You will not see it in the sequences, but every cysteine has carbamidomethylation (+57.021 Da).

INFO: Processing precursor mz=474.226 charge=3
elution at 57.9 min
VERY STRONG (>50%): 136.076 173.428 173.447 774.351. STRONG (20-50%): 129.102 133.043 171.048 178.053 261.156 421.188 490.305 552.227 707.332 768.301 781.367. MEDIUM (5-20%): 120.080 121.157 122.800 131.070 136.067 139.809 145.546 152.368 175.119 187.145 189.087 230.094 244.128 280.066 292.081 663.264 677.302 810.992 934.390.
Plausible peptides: {"KTFLYSEMCNK": "very strong, 99%"}
Elemental formula: C62H97N15O19S2 | Theoretical neutral mass: 1419.6527 Da | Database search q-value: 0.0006 | Protein: A-kinase anchor protein 4 (Akap4, Q60662) | Residues: 297-307 | Precursor neutral mass: 1419.656 Da | Order not shown by the fragments: K1-L4, S6-E7, N10-K11
Assigned peaks:
y2: 261.156
y3: 421.188
y4: 552.227
y6: 768.301
b4: 490.305
y1-H2O: 129.102
y2-NH3: 244.128
y5-H2O: 663.264
immonium F: 120.080
immonium C(cam): 133.043
immonium Y: 136.076

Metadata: The sample analysed here came from Mus musculus. Sample details: material: testis lysate; treatment: SLX/SLXL1 antibody immunoprecipitation. The digestion used trypsin. Note that fragmentation was by HCD.